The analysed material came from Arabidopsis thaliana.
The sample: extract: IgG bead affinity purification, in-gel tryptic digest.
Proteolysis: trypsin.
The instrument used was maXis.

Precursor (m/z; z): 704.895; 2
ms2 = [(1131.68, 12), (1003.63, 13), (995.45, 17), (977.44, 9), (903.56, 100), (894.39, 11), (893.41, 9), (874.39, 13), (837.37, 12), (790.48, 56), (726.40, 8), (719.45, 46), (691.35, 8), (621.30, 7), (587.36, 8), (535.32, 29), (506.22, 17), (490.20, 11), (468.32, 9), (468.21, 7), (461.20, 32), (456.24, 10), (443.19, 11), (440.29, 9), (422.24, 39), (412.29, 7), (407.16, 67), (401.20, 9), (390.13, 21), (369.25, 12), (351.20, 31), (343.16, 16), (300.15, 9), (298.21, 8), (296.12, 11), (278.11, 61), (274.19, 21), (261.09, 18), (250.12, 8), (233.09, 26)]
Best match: YNEVLAAILAFGK
Assignment confidence: 99%
PTMs: none | Chemical formula: C67H105N15O18 | Calculated monoisotopic mass: 1407.7762 Da | Explained intensity: 66% | Cleavages seen: 8 of 12 | Order not fixed by the main ion series: Y1-N2, A7-I8, F11-K13
Assigned peaks: 250.12 = a2; 261.09 = b2-17; 278.11 = b2; 298.21 = int. AIL; 343.16 = int. NEV; 351.20 = y3; 369.25 = int. LAAI; 390.13 = b3-17; 407.16 = b3; 422.24 = y4; 456.24 = int. NEVL; 506.22 = b4; 535.32 = y5; 719.45 = y7; 790.48 = y8; 903.56 = y9; 1131.68 = y11